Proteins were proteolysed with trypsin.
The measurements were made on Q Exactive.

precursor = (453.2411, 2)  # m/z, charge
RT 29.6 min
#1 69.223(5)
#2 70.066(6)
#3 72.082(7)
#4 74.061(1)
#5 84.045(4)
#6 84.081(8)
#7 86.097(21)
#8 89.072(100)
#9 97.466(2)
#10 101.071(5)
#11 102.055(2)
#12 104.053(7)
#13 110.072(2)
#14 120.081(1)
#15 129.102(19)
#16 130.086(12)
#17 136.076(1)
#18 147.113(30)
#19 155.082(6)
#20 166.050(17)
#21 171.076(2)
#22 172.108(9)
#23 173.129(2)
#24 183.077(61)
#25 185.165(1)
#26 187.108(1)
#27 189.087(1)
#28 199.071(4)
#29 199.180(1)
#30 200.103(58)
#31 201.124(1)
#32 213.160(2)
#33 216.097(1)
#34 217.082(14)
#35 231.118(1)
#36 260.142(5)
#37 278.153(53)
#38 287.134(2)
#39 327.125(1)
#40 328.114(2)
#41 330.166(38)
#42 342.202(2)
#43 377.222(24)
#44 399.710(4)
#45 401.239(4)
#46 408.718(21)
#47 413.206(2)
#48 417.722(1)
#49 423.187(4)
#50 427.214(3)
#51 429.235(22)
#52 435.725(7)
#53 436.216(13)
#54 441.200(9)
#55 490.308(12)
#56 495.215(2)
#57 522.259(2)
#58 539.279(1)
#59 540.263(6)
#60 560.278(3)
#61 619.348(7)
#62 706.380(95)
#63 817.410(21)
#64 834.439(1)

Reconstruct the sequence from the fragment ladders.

Since the precursor at m/z 453.2411 has charge 2+, its neutral mass is 904.468 Da.

y ladder from the C-terminus, baseline water + proton = 19.018:
y1 147.113: +128.095 = K
y2 278.153: +131.040 = M
y3 377.222: +99.069 = V
y4 490.308: +113.086 = L/I
y5 619.348: +129.040 = E
y6 706.380: +87.032 = S
y7 834.439: +128.059 = Q
Subtracting the last y ion from MH+: 71.04 = A

From a start of one proton (1.007), the b ions read from the N-terminal end:
b2 200.103: +199.096 = a gap that could be A + Q
b3 287.134: +87.031 = S

AQSELVMK matches; calculated mass 904.469 Da. Note that the steps do not separate L from I.

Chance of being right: 99%
Fragment ions:
mz,ion
147.113,y1
278.153,y2
377.222,y3
490.308,y4
619.348,y5
706.380,y6
834.439,y7
417.722,y7²⁺
200.103,b2
287.134,b3
129.102,y1-H2O
130.086,y1-NH3
260.142,y2-H2O
817.410,y7-NH3
408.718,y7-H2O²⁺
183.077,b2-NH3
172.108,a2
185.165,internal-LV-CO
189.087,internal-SE-CO
199.071,internal-SE-H2O
213.160,internal-LV
216.097,internal-QS
217.082,internal-SE
231.118,internal-VM
330.166,internal-SEL
342.202,internal-ELV
429.235,internal-SELV
72.082,immonium V
84.045,immonium E-H2O
84.081,immonium K-NH3
86.097,immonium L/I
101.071,immonium Q
102.055,immonium E
104.053,immonium M